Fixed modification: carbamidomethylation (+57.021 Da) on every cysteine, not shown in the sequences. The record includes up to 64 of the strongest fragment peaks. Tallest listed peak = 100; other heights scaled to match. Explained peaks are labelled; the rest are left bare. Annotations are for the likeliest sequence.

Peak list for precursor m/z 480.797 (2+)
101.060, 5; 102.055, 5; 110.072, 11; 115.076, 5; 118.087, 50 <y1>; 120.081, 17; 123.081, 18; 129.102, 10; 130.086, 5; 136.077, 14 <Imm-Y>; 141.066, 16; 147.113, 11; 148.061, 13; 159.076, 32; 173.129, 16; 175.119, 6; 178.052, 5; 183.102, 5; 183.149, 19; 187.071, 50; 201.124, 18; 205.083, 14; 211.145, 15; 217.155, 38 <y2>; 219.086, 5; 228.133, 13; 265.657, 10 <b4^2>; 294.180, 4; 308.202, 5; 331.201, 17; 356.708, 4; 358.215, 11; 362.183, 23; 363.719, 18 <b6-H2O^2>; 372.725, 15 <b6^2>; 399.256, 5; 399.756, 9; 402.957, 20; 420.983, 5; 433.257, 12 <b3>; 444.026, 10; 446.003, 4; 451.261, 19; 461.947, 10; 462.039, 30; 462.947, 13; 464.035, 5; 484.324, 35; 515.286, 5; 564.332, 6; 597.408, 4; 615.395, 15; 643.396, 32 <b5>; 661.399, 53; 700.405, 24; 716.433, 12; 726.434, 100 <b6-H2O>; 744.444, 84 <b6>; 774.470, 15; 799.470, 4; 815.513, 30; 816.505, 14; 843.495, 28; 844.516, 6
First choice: YRLPITVV
Assignment confidence: almost certain
Formula: C46H77N11O11
Calculated monoisotopic mass: 959.5804 Da
Share of listed intensity explained: 33%
Protein match: Phosphoenolpyruvate carboxykinase (ATP) (pckA, P54418)
Protein positions: 117-124
Organism: Bacillus subtilis
Neutral mass: 959.579 Da
Specificity: one end was not made by the enzyme

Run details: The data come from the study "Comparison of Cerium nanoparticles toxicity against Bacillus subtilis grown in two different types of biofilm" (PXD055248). Biological source: Bacillus subtilis. Experimental condition: strain: NCIB3610. enzyme=trypsin. Measured on Q Exactive.